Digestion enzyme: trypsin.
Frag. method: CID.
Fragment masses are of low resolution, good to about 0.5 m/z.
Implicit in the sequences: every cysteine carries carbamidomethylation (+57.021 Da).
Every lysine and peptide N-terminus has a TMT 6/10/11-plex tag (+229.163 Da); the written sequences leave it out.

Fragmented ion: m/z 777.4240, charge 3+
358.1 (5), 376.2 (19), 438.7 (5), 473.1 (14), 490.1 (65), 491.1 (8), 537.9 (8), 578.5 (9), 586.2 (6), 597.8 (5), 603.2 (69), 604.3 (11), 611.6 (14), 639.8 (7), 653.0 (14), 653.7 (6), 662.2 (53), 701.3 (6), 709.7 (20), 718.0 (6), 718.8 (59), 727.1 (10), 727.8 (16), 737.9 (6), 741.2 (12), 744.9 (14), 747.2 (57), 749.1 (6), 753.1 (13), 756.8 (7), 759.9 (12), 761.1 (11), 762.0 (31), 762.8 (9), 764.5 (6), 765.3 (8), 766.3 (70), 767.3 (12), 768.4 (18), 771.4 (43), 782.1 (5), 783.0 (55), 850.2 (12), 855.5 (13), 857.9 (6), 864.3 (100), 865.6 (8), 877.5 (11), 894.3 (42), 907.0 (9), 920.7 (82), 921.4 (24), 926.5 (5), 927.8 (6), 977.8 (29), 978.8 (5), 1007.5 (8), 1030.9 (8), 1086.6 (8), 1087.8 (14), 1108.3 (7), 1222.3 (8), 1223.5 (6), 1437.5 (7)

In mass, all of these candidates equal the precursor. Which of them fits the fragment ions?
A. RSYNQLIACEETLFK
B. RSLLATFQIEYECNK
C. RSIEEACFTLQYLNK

Option C, RSIEEACFTLQYLNK. Per candidate, the matched b and y ions number 6 for A, 6 for B and 19 for C.

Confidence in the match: almost certain
Marked peaks: y(1) (376.2) | b(2) or y(2)-NH3 (473.1) | y(2) (490.1) | y(2) M+1 (491.1) | y(3) (603.2) | y(3) M+1 (604.3) | b(8)++ (611.6) | b(9)++ (662.2) | b(10)-H2O++ (709.7) | b(10)++ (718.8) | y(4) (766.3) | y(4) M+1 (767.3) | precursor-H2O+++ (771.4) | b(11)++ (783.0) | b(12)++ (864.3) | y(5) (894.3) | b(13)++ (920.7) | b(14)++ (977.8) | y(6) (1007.5) | b(8) (1222.3) | b(8) M+1 (1223.5)